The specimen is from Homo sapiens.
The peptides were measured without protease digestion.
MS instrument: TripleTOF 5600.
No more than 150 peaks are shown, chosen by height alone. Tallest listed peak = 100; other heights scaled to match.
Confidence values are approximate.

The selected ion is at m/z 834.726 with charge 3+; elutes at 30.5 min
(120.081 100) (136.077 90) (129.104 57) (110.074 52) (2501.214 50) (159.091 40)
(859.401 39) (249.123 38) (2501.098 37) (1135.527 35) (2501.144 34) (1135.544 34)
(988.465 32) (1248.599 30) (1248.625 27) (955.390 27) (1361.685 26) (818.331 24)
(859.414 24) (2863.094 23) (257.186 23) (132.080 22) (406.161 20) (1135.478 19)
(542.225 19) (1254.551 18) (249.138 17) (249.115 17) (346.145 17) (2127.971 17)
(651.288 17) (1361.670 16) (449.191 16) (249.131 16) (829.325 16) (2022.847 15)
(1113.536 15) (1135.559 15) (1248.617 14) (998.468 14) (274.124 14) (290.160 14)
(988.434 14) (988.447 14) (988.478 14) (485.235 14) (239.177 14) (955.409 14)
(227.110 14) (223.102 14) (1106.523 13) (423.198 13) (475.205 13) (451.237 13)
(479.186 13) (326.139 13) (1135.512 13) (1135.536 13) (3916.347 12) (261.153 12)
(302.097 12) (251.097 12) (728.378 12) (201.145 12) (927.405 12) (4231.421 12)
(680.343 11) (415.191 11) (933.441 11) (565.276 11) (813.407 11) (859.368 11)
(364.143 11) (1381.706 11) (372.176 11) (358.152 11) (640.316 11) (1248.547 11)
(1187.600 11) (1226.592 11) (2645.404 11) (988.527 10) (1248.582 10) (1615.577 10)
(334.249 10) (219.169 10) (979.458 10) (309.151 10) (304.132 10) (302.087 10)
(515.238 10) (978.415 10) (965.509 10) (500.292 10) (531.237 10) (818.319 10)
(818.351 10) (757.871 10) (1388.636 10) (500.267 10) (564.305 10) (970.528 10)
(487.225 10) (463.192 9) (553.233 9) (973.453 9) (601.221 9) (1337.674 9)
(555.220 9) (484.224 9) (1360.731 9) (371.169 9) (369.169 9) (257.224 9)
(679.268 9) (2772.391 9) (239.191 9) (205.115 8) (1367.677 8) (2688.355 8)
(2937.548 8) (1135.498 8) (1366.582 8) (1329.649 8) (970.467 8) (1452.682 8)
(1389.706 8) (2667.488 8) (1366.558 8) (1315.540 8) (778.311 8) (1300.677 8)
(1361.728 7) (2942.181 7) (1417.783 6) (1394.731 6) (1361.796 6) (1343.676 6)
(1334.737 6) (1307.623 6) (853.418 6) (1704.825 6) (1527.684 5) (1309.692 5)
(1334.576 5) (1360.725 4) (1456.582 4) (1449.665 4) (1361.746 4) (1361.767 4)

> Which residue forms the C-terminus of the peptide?
Glutamate, i.e. E.

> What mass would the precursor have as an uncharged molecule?
(m/z − 1.00728) × 3 = 2501.156 Da.

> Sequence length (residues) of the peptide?
19 residues long.

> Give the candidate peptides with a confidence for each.
FESWMHHWLLFEMSRHSLE
Chance of being right: 0.99

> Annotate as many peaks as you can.
- immonium F, 120.081
- immonium H, 110.074
- immonium W, 159.091
- a2+, 249.123
- y9+, 1135.527
- y10+, 1248.599
- b7+, 955.390
- y11+, 1361.685
- b6+, 818.331
- y7+, 859.414
- int. MHH, 406.161
- int. SWMH, 542.225
- b9+, 1254.551
- b3-H2O+, 346.145
- y17++, 1113.536
- y8+, 988.447
- y4+, 485.235
- y2+, 261.153
- y6+, 728.378
- a7+, 927.405
- b3+, 364.143
- b11++, 757.871
- b10+, 1367.677
- y8-H2O+, 970.467
- y11-H2O+, 1343.676

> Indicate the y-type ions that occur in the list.
y2, y4, y6, y7, y8, y9, y10, y11 and y17.

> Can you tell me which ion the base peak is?
Assignment for m/z 120.081: immonium F, i.e. the immonium ion of phenylalanine.

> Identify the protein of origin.
HLA class II histocompatibility antigen gamma chain (CD74, P04233), residues 181 to 199.

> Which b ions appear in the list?
b3, b6, b7, b9, b10 and b11.